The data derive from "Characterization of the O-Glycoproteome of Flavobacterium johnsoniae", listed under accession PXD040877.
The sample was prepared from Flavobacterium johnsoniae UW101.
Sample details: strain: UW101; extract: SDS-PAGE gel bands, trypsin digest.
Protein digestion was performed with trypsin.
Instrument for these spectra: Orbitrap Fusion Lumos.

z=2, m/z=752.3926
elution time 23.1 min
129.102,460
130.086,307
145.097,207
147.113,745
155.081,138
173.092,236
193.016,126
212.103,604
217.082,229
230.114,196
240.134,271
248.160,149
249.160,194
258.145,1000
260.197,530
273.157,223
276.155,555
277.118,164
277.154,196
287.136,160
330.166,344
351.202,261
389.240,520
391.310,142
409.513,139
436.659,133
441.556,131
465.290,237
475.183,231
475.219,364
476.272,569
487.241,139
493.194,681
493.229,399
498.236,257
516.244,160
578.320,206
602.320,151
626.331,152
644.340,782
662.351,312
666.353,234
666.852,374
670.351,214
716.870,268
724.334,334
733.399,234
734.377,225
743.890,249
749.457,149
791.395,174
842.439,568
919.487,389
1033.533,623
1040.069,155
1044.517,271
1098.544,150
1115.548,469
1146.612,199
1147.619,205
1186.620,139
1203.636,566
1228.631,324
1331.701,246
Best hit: ATGAGLNKEW(+15.99)AIEK
How sure: likely
Peaks accounted for:
258.145,y2-H2O
644.340,y5-H2O
147.113,y1
1033.533,y8
212.103,b3-H2O
842.439,b9
1203.636,y10
276.155,y2
389.240,y3
1115.548,b11
129.102,y1-H2O
919.487,y7
666.852,y12²⁺ M+1
1228.631,b12
662.351,y5
130.086,y1-NH3
1044.517,b10
716.870,y13²⁺
743.890,prec-NH3²⁺
1331.701,y12
173.092,b2
666.353,y12²⁺
145.097,a2
1147.619,y9 M+1
1146.612,y9
230.114,b3
791.395,y6
287.136,int(TGAG)
516.244,int(EW(+15.99)AI)
602.320,y10²⁺
1186.620,y10-NH3
155.081,b2-H2O